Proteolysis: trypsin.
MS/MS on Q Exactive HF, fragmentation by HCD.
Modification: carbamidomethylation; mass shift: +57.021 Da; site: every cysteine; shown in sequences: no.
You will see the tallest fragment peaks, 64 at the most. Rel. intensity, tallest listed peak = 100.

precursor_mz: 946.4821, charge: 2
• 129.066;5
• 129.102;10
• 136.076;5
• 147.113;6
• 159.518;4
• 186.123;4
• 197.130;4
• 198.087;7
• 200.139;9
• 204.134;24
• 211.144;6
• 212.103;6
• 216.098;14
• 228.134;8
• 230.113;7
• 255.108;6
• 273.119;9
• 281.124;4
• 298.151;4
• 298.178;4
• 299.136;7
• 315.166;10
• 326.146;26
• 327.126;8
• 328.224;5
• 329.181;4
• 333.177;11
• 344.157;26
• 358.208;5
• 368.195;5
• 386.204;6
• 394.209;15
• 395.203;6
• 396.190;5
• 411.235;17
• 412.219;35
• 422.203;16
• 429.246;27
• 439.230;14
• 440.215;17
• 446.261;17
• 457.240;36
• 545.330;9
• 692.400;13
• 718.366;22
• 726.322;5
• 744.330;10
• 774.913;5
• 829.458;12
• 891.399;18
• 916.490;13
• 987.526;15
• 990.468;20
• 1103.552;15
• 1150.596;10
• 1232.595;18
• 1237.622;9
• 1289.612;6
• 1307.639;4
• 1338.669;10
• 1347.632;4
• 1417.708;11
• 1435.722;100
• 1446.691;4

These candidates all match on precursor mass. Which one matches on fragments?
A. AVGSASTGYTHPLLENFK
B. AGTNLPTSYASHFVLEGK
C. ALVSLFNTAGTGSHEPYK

Pick B, AGTNLPTSYASHFVLEGK. Matched b and y fragment ions: 4 for A, 21 for B and 1 for C.

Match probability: 0.99
Fragment annotation: 129.066: b2, 129.102: y1-H2O, 136.076: Imm-Y, 147.113: y1, 186.123: y2-H2O, 198.087: internal TN-H2O, 200.139: internal NL-CO, 204.134: y2, 211.144: internal LP, 212.103: b3-H2O, 216.098: internal TN, 228.134: internal NL, 230.113: b3, 255.108: internal GTN-H2O, 273.119: internal GTN, 315.166: y3-H2O, 326.146: b4-H2O, 329.181: internal TNL, 333.177: y3, 344.157: b4, 386.204: internal GTNL, 429.246: a5, 439.230: b5-H2O, 440.215: b5-NH3, 446.261: y4, 457.240: b5, 545.330: y5, 692.400: y6, 718.366: y13 2+, 774.913: y14 2+, 829.458: y7, 916.490: y8, 987.526: y9, 1150.596: y10, 1237.622: y11, 1338.669: y12, 1347.632: b13, 1417.708: y13-H2O, 1435.722: y13, 1446.691: b14